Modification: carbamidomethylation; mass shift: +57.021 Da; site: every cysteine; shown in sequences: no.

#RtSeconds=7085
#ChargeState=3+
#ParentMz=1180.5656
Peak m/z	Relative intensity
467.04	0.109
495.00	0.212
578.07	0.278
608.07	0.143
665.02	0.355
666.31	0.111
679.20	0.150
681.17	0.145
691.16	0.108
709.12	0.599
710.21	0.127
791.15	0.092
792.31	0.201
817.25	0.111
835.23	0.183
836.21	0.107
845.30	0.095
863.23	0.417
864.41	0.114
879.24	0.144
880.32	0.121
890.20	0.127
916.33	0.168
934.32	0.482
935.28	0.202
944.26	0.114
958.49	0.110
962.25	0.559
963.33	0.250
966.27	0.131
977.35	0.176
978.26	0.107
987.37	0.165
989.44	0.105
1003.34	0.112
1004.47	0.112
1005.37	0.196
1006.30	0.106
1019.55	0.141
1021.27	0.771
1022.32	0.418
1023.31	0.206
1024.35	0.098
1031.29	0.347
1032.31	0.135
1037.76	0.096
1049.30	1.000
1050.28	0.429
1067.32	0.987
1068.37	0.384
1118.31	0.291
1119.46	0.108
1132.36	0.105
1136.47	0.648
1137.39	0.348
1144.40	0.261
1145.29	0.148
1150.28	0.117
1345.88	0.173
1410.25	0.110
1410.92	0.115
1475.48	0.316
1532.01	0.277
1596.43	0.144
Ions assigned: 958.49 [b(8)], 1345.88 [b(25)++], 1410.25 [b(26)++], 1021.27 [b(28)+++], 1136.47 [b(31)+++]
Possible sequences:
1) DKVFRQAITSAGSGCQAALLAMHYLEELEDTD, probability 90%
Formula: C151H239N41O53S2
Theoretical neutral mass: 3538.6708 Da
Precursor mass error: +1.2 ppm
Explained intensity: 12%
Bonds covered: 5 of 31
Protein: Thioredoxin reductase (trr1, Q92375)
Neutral mass: 3538.675 Da
Stretches of unproven order: D1-I8, T9-L25, E27-L28, E29-T31

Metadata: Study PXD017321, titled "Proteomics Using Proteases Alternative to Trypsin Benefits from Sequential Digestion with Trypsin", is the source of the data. The analysed material came from Schizosaccharomyces pombe OY26. Experimental condition: strain: oy26; material: whole cell lysate; extract: in-gel digest with AspN. Proteolysis was carried out with Asp-N. Instrument and fragmentation method: LTQ Orbitrap Elite, CID. Fragment m/z values are accurate only to about 0.5.